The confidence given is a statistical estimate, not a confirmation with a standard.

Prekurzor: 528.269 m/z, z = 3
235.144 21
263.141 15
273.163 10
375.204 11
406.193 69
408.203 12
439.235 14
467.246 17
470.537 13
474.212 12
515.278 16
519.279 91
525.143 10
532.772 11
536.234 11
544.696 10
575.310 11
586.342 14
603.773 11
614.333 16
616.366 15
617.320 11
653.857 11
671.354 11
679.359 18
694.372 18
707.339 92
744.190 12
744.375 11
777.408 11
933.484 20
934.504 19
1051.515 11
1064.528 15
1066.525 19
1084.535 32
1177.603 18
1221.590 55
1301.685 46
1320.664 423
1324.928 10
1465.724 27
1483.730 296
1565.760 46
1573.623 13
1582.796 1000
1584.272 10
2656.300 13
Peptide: VYVHYK[+86.0368]GMLSDGK
Match confidence: 0.85
Alternative assignments: something else 0.15
Modifications: hydroxyisobutyrylation on K6 | Calculated monoisotopic mass: 1581.7861 Da | Explained intensity: 83% | Backbone bonds with an ion: 8 of 12 | Taxon: Mus musculus
Labelled peaks:
235.144 a2
263.141 b2
406.193 y4
467.246 b7 2+
519.279 y5
532.772 b8 2+
614.333 int. VHYK[+86.0368]
707.339 y7
933.484 b7
1064.528 b8
1066.525 y9-H2O
1084.535 y9
1177.603 b9
1221.590 y10
1320.664 y11
1465.724 y12-H2O
1483.730 y12
1582.796 p

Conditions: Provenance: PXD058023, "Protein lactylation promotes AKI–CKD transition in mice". The sample comes from Mus musculus. Conditions of this sample: material: kidney. Peptides were produced with trypsin as the protease. Spectra from timsTOF Pro. Fragment peaks have been charge-reduced to 1+ wherever their charge could be determined.